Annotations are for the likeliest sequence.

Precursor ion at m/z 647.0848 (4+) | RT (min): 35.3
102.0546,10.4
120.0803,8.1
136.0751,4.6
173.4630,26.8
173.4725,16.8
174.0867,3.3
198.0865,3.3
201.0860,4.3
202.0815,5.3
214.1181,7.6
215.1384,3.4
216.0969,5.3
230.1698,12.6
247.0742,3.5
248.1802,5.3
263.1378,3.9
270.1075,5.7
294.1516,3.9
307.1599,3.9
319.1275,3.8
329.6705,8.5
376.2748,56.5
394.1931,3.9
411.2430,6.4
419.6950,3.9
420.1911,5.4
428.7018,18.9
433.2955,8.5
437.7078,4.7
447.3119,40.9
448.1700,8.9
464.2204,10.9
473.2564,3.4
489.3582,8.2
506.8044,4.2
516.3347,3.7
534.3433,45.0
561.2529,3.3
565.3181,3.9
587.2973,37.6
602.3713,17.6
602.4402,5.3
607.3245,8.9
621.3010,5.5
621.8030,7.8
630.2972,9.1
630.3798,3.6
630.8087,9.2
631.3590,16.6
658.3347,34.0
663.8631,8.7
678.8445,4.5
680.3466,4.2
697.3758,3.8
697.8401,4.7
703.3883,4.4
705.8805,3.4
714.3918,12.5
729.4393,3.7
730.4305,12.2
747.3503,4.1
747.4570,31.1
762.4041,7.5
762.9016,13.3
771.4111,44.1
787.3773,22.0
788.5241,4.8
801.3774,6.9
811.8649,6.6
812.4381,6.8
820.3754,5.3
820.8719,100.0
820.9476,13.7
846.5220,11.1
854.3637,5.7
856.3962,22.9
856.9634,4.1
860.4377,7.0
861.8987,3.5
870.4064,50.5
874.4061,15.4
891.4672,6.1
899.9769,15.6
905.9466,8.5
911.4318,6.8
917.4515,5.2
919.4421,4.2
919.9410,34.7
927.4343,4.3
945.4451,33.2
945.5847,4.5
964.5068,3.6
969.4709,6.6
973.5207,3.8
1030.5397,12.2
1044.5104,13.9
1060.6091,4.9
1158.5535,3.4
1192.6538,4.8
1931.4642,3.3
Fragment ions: 376.2748 [y1], 447.3119 [y2], 534.3433 [y3], 747.4570 [y5], 846.5220 [y6], 945.5847 [y7], 607.3245 [y9++], 663.8631 [y10++], 714.3918 [y11++], 771.4111 [y12++], 820.9476 [y13++], 899.9769 [y15++], 964.5068 [y16++], 473.2564 [b3], 587.2973 [b4], 658.3347 [b5], 787.3773 [b6], 874.4061 [b7], 945.4451 [b8], 1044.5104 [b9], 1158.5535 [b10], 516.3347 [y3-H2O], 630.3798 [y4-H2O], 631.3590 [y4-NH3], 729.4393 [y5-H2O], 730.4305 [y5-NH3], 705.8805 [y11-NH3++], 762.4041 [y12-H2O++], 762.9016 [y12-NH3++], 812.4381 [y13-NH3++], 891.4672 [y15-NH3++], 856.3962 [b7-H2O], 927.4343 [b8-H2O], 917.4515 [a8], 174.0867 [internal-NS-CO], 198.0865 [internal-NT-H2O], 201.0860 [internal-AE], 202.0815 [internal-NS], 214.1181 [internal-VN], 215.1384 [internal-TL], 216.0969 [internal-NT], 102.0546 [E immonium], 230.1698 [tag ion]
Shortlist:
  [TMT6plex]-EGGNAESAVNTLMDVVVNSAK[TMT6plex] with a sodium ion in place of a proton (+21.982 Da) (unlocalised) (very likely)
Protein: Dtdp-4-dehydrorhamnose reductase-like protein (CTHT_0028600, G0S7S0); Position in protein: 177-197

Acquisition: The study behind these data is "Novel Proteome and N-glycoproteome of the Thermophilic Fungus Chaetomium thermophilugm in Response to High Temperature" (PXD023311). The analysed material came from Thermochaetoides thermophila. The digestion used trypsin. Fragmentation: HCD; instrument: Q Exactive Plus.